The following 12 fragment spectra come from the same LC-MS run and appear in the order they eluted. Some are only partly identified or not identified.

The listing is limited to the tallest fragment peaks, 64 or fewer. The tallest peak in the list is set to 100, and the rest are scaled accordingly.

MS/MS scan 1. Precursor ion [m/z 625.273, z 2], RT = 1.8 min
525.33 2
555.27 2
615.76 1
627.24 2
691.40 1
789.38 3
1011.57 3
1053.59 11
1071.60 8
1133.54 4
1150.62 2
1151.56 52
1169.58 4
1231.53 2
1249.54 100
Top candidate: RHS(ph)PS(ph)PRPR
Reliability: 90%
Identified fragments: 525.33 y4; 789.38 y6; 691.40 y6-H3PO4; 627.24 b5-H3PO4; 1249.54 parent

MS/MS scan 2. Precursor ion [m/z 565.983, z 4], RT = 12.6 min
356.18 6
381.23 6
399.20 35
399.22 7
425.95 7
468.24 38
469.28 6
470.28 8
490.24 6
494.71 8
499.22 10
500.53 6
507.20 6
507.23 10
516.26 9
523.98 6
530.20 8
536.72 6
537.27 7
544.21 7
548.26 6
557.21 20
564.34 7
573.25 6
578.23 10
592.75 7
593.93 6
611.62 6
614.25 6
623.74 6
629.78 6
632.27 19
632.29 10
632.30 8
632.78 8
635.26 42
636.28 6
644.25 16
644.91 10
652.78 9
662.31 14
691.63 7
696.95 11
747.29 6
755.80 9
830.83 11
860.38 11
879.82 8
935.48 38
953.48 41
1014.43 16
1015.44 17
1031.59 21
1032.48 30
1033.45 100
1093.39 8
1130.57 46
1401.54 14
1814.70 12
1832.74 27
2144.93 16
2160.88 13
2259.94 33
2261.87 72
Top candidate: TASRS(ph)PASC(cam)HEHPMADDPSK
Reliability: 65%
Alternative assignments: TAS(ph)RSPASC(cam)HEHPMADDPSK (10%); T(ph)ASRSPASC(cam)HEHPMADDPSK (10%)
Positional isomers that this scan does not fully resolve.
Identified fragments (first sequence): 632.29 y6; 860.38 y8; 499.22 y9^2; 632.27 y11^2; 755.80 y13^2; 696.95 y18^3; 1401.54 b12; 644.25 b17^3; 747.29 y13-NH3^2; 399.20 b4-NH3; 623.74 b11-H2O^2; 1832.74 b17-H3PO4

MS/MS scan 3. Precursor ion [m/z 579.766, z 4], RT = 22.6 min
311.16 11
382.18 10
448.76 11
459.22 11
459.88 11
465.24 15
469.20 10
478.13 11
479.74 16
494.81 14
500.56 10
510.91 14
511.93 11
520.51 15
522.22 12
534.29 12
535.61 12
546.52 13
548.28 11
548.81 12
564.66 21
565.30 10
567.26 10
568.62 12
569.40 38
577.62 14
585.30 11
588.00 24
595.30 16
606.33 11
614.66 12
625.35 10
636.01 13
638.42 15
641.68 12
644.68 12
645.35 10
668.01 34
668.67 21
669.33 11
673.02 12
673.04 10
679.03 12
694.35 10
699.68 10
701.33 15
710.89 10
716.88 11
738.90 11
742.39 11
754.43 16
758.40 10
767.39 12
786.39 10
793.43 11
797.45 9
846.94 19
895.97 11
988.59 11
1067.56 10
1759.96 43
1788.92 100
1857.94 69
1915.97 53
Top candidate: SESGS(ph)PSAGGHSKPPHS(ph)PLVLK
Reliability: 45%
Alternative assignments: S(ph)ESGSPSAGGHSKPPHS(ph)PLVLK (20%); SES(ph)GSPSAGGHSKPPHS(ph)PLVLK (10%); SESGSPS(ph)AGGHSKPPHS(ph)PLVLK (5%)
Positional isomers that this scan does not fully resolve.
Identified fragments (first sequence): 569.40 y5; 1067.56 y9; 534.29 y9^2; 767.39 y14^2; 511.93 y14^3; 535.61 y15^3; 1788.92 y17; 638.42 y6-H3PO4; 758.40 y14-H2O^2; 797.45 y16-H3PO4^2; 1857.94 y18-H3PO4

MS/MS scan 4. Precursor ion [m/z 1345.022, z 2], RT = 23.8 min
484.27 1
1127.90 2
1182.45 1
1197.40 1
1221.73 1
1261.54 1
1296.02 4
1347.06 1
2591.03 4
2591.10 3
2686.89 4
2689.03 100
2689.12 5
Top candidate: no reliable match

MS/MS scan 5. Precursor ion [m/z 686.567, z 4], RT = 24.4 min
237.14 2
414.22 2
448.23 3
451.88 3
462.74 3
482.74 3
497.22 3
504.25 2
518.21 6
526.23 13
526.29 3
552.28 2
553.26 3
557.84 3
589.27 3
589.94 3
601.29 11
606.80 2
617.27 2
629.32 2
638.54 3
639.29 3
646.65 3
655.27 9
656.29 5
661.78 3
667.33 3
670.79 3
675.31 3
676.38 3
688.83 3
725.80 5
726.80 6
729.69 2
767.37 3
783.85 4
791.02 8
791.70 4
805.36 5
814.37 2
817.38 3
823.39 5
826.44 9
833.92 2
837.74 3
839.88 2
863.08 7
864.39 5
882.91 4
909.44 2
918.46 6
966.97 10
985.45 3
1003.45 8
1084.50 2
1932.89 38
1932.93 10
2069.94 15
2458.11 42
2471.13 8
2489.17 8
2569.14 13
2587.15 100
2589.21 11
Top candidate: GVESSDVHPAPTVQQMSS(ph)PKPAEER
Reliability: 99%
Identified fragments: 504.25 y4; 601.29 y5; 826.44 y7; 497.22 y8^2; 783.85 y13^2; 882.91 y15^2; 1932.89 y17; 2069.94 y18; 791.02 y21^3; 2458.11 y22; 2587.15 y23; 2569.14 b24; 448.23 y8-H3PO4^2; 661.78 y11-NH3^2; 725.80 y12-NH3^2; 833.92 y15-H3PO4^2; 2489.17 y23-H3PO4; 656.29 b7-H2O; 823.39 b16-H2O^2; 2471.13 b24-H3PO4

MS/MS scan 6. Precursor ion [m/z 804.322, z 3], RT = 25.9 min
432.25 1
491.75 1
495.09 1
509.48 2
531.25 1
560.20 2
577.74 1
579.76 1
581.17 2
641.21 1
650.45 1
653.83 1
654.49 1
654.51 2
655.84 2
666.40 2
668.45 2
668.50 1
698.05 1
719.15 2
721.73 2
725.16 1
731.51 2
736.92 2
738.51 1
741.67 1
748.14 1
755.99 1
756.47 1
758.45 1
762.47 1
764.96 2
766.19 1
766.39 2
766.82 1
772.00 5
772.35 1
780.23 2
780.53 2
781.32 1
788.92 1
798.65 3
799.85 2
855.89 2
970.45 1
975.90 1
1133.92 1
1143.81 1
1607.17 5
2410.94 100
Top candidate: RRVS(ph)SDEEHTVDSC(cam)IS(ph)DMK
Reliability: 15%
Alternative assignments: RRVS(ph)SDEEHTVDS(ph)C(cam)ISDMK (15%); RRVSS(ph)DEEHTVDSC(cam)IS(ph)DMK (10%); RRVSS(ph)DEEHTVDS(ph)C(cam)ISDMK (10%)
Positional isomers that this scan does not fully resolve.
Identified fragments (first sequence): 781.32 b6; 766.82 y13-H3PO4^2; 798.65 parent-NH3^3; 2410.94 parent

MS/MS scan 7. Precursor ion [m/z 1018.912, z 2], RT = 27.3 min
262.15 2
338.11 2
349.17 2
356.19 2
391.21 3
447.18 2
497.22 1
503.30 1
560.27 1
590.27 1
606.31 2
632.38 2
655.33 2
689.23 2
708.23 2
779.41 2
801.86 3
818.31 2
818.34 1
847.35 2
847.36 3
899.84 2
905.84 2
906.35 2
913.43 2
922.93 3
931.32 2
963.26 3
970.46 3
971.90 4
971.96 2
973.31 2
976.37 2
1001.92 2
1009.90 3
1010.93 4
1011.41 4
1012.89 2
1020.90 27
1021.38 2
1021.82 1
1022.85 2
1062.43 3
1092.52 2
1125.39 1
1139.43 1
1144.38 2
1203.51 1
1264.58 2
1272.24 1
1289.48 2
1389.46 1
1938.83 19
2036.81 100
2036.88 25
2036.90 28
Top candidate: INSSGESGDES(ph)DEFLQSR
Reliability: 75%
Alternative assignments: INSSGES(ph)GDESDEFLQSR (10%)
Positional isomers that this scan does not fully resolve.
Identified fragments (first sequence): 262.15 y2; 503.30 y4; 779.41 y6; 818.31 y14^2; 847.35 b9; 976.37 b10; 1092.52 y9-H3PO4; 1125.39 b11-H2O; 1289.48 b13-H3PO4; 1009.90 parent-H2O^2; 2036.81 parent

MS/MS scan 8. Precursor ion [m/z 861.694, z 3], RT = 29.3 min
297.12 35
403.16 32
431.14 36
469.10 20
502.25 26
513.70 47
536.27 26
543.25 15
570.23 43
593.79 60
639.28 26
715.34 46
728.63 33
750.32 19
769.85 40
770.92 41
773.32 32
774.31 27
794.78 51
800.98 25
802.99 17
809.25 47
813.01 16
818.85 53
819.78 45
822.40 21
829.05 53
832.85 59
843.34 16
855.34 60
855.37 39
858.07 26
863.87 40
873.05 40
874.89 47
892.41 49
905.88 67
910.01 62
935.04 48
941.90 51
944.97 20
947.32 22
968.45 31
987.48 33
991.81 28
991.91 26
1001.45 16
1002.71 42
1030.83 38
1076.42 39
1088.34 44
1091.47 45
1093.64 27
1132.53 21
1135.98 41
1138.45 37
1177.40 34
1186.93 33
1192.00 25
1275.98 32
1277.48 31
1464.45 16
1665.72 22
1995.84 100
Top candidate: (ac)-ASNSWNASSS(ph)PGEAREDGPEGLDK
Reliability: 85%
Identified fragments: 593.79 y11^2; 818.85 y15^2; 905.88 y17^2; 1995.84 y19; 1091.47 y20^2; 1192.00 y22^2; 773.32 b7; 1076.42 b20^2; 769.85 y15-H3PO4^2; 892.41 y18-H3PO4^2; 297.12 b3-H2O; 570.23 b5-H2O; 843.34 b8-NH3; 829.05 parent-H3PO4^3

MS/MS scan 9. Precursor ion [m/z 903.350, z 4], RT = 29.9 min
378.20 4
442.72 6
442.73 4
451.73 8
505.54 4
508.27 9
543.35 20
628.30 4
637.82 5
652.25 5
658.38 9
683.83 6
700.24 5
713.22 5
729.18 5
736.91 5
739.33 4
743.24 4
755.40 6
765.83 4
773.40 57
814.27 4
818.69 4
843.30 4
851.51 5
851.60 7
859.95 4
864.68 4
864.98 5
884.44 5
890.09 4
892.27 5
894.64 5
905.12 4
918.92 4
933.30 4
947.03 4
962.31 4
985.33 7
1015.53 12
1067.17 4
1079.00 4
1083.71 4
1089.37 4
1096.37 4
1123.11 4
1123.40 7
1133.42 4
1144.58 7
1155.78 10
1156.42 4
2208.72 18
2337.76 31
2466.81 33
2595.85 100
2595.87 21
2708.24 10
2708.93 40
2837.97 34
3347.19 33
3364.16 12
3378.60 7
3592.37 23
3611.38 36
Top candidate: VDEEDSDEESHHDEMS(ph)EQEEELEDDPTVVK
Reliability: 45%
Alternative assignments: VDEEDS(ph)DEESHHDEMSEQEEELEDDPTVVK (25%); VDEEDSDEES(ph)HHDEMSEQEEELEDDPTVVK (20%)
Positional isomers that this scan does not fully resolve.
Identified fragments (first sequence): 543.35 y5; 658.38 y6; 773.40 y7; 451.73 y8^2; 1015.53 y9; 508.27 y9^2; 1144.58 y10; 2208.72 b18; 736.91 b18^3; 2337.76 b19; 2466.81 b20; 2595.85 b21; 2708.93 b22; 2837.97 b23; 1089.37 b27^3; 755.40 y7-H2O; 378.20 y7-H2O^2; 884.44 y8-H2O; 442.72 y8-H2O^2; 628.30 y11-H2O^2; 3347.19 b28-H2O

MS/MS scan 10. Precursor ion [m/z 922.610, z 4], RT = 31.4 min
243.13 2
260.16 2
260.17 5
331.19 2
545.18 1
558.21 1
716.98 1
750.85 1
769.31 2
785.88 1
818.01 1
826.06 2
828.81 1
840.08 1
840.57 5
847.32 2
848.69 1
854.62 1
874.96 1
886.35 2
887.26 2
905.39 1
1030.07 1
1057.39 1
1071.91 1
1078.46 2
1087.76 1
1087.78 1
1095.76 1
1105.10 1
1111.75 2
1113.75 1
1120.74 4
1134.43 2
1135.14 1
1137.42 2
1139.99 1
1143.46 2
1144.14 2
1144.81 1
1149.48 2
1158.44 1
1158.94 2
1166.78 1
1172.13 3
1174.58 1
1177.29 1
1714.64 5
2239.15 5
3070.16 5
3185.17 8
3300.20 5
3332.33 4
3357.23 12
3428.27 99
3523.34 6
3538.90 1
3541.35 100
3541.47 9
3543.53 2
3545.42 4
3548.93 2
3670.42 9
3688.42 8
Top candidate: T(ph)RDDGDEEGLLTHS(ph)EEELEHSQDTDADDGALQ
Reliability: 35%
Alternative assignments: T(ph)RDDGDEEGLLTHSEEELEHS(ph)QDTDADDGALQ (15%); T(ph)RDDGDEEGLLT(ph)HSEEELEHSQDTDADDGALQ (10%); TRDDGDEEGLLT(ph)HS(ph)EEELEHSQDTDADDGALQ (10%)
Positional isomers that this scan does not fully resolve.
Identified fragments (first sequence): 260.16 y2; 331.19 y3; 905.39 y9; 769.31 y20^3; 1158.44 b19^2; 847.32 b21^3; 3070.16 b26; 3185.17 b27; 3300.20 b28; 3357.23 b29; 3428.27 b30; 1714.64 b30^2; 3541.35 b31; 243.13 y2-NH3; 3332.33 y30-H2O; 3523.34 b31-H2O; 1158.94 b19^2 13C

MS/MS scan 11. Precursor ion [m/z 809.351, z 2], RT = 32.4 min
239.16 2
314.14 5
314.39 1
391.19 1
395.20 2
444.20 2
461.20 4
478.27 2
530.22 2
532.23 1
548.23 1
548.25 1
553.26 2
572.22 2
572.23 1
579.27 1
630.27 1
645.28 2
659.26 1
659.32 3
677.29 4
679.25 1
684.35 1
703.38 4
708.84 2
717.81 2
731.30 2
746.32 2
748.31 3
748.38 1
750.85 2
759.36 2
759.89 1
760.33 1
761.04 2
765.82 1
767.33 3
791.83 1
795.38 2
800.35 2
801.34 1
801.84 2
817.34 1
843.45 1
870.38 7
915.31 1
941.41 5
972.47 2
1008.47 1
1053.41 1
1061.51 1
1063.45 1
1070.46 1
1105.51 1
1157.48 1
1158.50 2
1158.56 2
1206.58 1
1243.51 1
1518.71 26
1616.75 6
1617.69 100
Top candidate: SPEFSEAS(ph)PQMSLK
Reliability: 99%
Identified fragments: 478.27 y4; 703.38 y6; 870.38 y7; 941.41 y8; 1070.46 y9; 1157.48 y10; 765.82 y13^2; 461.20 b4; 548.23 b5; 677.29 b6; 748.31 b7; 915.31 b8; 843.45 y8-H3PO4; 972.47 y9-H3PO4; 1053.41 y9-NH3; 1206.58 y11-H3PO4; 530.22 b5-H2O; 659.26 b6-H2O; 817.34 b8-H3PO4; 800.35 parent-H2O^2; 1617.69 parent

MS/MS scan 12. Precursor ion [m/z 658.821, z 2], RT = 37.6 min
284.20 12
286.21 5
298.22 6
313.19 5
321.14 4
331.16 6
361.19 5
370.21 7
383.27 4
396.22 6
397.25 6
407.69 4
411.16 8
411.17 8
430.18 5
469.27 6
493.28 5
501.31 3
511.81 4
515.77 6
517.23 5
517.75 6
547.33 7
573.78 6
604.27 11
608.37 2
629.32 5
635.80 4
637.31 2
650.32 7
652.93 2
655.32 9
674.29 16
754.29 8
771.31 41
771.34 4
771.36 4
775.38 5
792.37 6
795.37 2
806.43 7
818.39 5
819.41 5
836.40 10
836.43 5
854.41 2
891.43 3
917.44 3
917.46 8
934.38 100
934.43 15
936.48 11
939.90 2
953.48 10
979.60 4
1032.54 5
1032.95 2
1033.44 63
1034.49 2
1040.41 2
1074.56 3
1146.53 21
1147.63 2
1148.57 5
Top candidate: GLIVYC(cam)VTS(ph)PK
Reliability: 98%
Identified fragments: 411.16 y3; 771.31 y6; 934.38 y7; 1033.44 y8; 517.23 y8^2; 1146.53 y9; 573.78 y9^2; 284.20 b3; 383.27 b4; 313.19 y3-H3PO4; 754.29 y6-NH3; 836.40 y7-H3PO4

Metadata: The sample is from Homo sapiens. Sample conditions: strain: HEK293T; material: cell lysate; extract: TiO2 phosphopeptide enrichment; genotype: GFP only (control). Digestion enzyme: trypsin.